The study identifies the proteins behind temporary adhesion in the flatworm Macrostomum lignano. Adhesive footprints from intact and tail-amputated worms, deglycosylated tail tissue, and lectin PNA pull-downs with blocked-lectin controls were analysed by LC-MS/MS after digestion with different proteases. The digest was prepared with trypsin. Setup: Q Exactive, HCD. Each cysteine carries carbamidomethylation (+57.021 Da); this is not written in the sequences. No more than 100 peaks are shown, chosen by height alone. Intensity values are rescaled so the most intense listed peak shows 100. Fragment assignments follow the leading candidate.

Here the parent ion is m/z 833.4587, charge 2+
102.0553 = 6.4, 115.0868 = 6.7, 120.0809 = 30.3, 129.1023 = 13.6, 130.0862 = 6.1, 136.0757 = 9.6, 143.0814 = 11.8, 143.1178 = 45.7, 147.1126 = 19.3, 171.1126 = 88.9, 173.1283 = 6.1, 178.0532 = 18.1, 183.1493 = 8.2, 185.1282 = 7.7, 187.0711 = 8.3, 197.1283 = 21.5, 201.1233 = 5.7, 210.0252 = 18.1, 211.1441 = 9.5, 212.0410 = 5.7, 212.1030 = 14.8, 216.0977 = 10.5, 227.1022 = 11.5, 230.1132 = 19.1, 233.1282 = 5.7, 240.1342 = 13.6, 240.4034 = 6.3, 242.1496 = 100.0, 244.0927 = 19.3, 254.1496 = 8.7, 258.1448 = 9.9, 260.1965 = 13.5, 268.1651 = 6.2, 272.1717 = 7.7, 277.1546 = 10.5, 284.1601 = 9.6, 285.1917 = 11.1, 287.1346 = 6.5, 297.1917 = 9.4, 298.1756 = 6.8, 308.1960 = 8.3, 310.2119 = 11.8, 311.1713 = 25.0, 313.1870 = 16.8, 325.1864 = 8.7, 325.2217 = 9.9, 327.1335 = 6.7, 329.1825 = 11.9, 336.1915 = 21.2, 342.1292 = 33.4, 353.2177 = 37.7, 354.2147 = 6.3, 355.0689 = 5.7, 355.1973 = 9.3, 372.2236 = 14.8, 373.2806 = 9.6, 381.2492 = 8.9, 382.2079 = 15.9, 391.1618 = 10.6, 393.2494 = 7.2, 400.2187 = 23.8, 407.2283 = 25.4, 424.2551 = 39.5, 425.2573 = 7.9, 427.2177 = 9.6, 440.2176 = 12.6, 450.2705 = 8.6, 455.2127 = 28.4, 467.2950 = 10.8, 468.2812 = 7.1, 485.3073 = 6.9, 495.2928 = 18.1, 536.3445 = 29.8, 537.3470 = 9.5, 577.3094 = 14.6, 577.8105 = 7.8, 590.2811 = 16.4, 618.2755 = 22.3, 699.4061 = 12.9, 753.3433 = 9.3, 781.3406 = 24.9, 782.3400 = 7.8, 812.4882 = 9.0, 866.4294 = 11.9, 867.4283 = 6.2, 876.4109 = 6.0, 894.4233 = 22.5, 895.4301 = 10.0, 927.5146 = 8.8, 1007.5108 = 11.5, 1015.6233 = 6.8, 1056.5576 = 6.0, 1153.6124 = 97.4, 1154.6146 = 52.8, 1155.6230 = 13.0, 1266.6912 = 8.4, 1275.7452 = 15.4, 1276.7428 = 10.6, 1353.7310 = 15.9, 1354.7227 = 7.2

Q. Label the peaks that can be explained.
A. 102.0553 immonium E | 129.1023 y1-H2O+ | 130.0862 y1-NH3+ | 136.0757 immonium Y | 143.1178 a2+ | 147.1126 y1+ | 171.1126 b2+ | 212.1030 int(AAS-H2O) | 230.1132 int(AAS) | 242.1496 b3+ | 260.1965 y2+ | 285.1917 a4+ | 298.1756 int(SLP) | 313.1870 b4+ | 342.1292 int(PED) | 372.2236 a5+ | 373.2806 y3+ | 382.2079 b5-H2O+ | 400.2187 b5+ | 427.2177 int(SLPE) | 440.2176 int(LYY) | 455.2127 int(LPED) | 495.2928 b6-H2O+ | 536.3445 y4+ | 537.3470 y4+ isotope | 577.3094 y9++ | 577.8105 y9++ isotope | 618.2755 int(PEDLY) | 699.4061 y5+ | 781.3406 int(PEDLYY) | 782.3400 int(PEDLYY) isotope | 812.4882 y6+ | 927.5146 y7+ | 1056.5576 y8+ | 1153.6124 y9+ | 1154.6146 y9+ isotope | 1155.6230 y9+ 2nd isotope | 1266.6912 y10+ | 1353.7310 y11+ | 1354.7227 y11+ isotope

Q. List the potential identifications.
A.
1. GLAASLPEDLYYLIK - 0.99